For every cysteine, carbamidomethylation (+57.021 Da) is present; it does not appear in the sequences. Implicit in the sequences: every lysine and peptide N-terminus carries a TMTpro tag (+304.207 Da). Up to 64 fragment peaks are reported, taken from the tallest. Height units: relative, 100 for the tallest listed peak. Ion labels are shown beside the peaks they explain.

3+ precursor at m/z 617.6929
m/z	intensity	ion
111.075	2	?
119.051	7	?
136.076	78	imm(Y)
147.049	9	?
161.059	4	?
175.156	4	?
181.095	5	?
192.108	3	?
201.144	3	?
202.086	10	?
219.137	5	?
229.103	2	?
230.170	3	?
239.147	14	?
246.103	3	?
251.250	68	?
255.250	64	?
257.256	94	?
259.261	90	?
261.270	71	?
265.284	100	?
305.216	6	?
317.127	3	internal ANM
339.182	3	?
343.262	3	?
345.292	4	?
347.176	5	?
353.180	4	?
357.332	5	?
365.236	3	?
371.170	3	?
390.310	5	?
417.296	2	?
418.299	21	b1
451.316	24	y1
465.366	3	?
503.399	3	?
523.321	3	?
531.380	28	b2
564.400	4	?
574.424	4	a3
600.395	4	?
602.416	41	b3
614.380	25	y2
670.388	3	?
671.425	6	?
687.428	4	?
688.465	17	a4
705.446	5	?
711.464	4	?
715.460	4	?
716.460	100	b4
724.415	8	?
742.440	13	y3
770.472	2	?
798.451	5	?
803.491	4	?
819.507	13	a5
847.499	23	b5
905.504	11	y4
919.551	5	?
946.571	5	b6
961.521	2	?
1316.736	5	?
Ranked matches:
1. LLANMVYQYK	0.99
Modifications: only the fixed ones
Elemental formula: C74[13C]14H141N15[15N]4O21S
Precursor mass error: -2.8 ppm
Cleavages seen: 9 of 9
From protein: Proteasome subunit beta (Psmb5, G3HRD9)
Taxon: Cricetulus griseus
Precursor neutral mass: 1850.057 Da
Residues whose order the peaks leave open: none

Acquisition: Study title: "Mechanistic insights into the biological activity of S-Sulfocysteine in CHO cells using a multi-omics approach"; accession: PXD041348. The sample was taken from Cricetulus griseus. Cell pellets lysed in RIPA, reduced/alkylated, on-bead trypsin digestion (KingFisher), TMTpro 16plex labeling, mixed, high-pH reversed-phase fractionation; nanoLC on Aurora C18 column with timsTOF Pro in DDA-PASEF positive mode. The digesting enzyme was trypsin. Instrument of acquisition: timsTOF Pro.